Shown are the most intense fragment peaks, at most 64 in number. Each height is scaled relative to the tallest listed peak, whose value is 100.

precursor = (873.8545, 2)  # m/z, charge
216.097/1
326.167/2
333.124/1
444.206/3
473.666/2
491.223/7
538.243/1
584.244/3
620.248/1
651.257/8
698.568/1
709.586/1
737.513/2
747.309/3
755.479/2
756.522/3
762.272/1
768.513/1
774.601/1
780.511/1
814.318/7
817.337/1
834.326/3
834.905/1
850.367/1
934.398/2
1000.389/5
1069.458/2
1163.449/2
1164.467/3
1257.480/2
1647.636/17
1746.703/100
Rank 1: VPEEEYWYC(+57.02)PSC(+57.02)K
Chance of being right: 99%
Not ruled out: none
Modifications: carbamidomethylation on C9 and carbamidomethylation on C12
Bonds covered: 7 of 12
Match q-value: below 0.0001
Protein match: E3 ubiquitin-protein ligase UHRF (UHRF2, F1MFX7)
Organism: Bos taurus
Measured neutral mass: 1745.694 Da
Ions assigned:
491.22	y4
651.26	y5 +C(+57.02)
814.32	y6 +Y
1000.39	y7 +W
1163.45	y8 +Y
1647.64	y12
326.17	b3 +VPE
584.24	b5 +EE
747.31	b6 +Y
1746.70	p
834.33	int PEEEYW

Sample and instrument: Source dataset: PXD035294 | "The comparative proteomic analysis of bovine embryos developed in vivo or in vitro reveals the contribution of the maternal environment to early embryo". Organism of origin: Bos taurus. The study compares the proteome of bovine embryos developed in vivo (recovered from superovulated, inseminated donors) with embryos produced in vitro, to assess the maternal contribution to early development. Pools of 4 grade-1 embryos at five stages (4-6 cell, 8-12 cell, morula, compact morula, blastocyst) were analysed by label-free quantitative nanoLC-MS/MS, with 3-4 pools per origin and stage. Proteolytic enzyme: trypsin. Instrument for these spectra: timsTOF.